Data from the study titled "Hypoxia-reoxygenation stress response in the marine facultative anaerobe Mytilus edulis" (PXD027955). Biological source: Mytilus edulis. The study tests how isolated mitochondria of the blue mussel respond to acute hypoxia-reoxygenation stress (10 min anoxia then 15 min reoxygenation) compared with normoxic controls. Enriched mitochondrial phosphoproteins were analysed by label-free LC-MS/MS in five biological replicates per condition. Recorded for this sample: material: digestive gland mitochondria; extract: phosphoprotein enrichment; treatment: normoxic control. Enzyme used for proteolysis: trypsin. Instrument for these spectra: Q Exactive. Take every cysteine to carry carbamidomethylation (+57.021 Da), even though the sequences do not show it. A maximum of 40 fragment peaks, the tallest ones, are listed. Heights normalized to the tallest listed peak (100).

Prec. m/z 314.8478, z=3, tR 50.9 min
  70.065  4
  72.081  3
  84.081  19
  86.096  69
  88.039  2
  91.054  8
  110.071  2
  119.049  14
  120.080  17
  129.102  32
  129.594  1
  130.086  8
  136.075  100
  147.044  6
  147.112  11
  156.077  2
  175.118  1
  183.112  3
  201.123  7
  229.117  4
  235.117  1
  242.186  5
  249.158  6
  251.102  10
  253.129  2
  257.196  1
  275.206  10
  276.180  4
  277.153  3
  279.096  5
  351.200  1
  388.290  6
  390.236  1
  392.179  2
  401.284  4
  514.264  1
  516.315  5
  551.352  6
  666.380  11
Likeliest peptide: YLDYLKK
Reliability: 99%
Modified residues: none | Theoretical neutral mass: 941.5222 Da | Precursor mass error: -0.7 ppm | Bond coverage: 6 of 6 | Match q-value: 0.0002 | Organism: Mytilus edulis | Observed mass: 941.522 Da | Order taken from the database: none
What each peak is:
K-NH3 immonium: 84.081
L/I immonium: 86.096
D immonium: 88.039
y1-H2O: 129.102
y2-NH3++: 129.594
y1-NH3: 130.086
Y immonium: 136.075
y1: 147.112
int LD-CO: 201.123
int LD: 229.117
int LK: 242.186
a2: 249.158
int DY-CO: 251.102
y2-H2O: 257.196
y2: 275.206
y4++: 276.180
b2: 277.153
int DY: 279.096
y3: 388.290
y6++: 390.236
b3: 392.179
y4: 551.352
y5: 666.380